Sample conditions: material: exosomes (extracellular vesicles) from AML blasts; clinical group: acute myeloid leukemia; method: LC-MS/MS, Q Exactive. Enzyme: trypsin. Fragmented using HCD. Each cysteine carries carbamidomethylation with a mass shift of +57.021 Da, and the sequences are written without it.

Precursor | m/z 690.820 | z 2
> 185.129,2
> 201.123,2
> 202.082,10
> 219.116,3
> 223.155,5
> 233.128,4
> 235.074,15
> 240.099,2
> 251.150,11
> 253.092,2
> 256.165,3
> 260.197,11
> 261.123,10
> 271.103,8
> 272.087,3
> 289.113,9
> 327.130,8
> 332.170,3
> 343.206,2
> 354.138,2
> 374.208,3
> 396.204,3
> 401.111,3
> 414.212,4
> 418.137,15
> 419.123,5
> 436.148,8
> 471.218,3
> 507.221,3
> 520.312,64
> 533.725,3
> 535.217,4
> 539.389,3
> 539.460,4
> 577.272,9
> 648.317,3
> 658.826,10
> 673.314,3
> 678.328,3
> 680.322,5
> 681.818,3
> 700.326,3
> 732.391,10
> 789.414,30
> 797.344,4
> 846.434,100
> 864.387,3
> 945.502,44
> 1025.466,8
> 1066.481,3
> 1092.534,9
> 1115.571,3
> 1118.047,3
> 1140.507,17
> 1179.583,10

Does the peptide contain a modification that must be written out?
Yes, this peptide carries oxidation on M4.

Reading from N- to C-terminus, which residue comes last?
The residue is lysine (K).

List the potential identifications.
SNSM[+15.9949]VGGPDPYLK
Certainty: 90%

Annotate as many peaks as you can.
202.082 b(2)+, 233.128 internal-PY-CO, 235.074 internal-SM[+15.9949], 260.197 y(2)+, 261.123 internal-PY, 271.103 b(3)-H2O+, 272.087 b(3)-NH3+, 289.113 b(3)+, 327.130 internal-GGPD, 374.208 internal-PYL, 418.137 b(4)-H2O+, 419.123 b(4)-NH3+, 436.148 b(4)+, 471.218 b(5)-CH4SO+, 507.221 a(5)+, 520.312 y(4)+, 535.217 b(5)+, 658.826 parent-CH4SO++, 681.818 parent-H2O++, 732.391 y(6)+, 789.414 y(7)+, 797.344 b(9)-CH4SO+, 846.434 y(8)+, 945.502 y(9)+, 1092.534 y(10)+, 1115.571 y(11)-CH4SO+

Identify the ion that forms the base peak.
m/z 846.434 is identified as y(8)+, representing the last 8 residues (GGPDPYLK), charge 1+.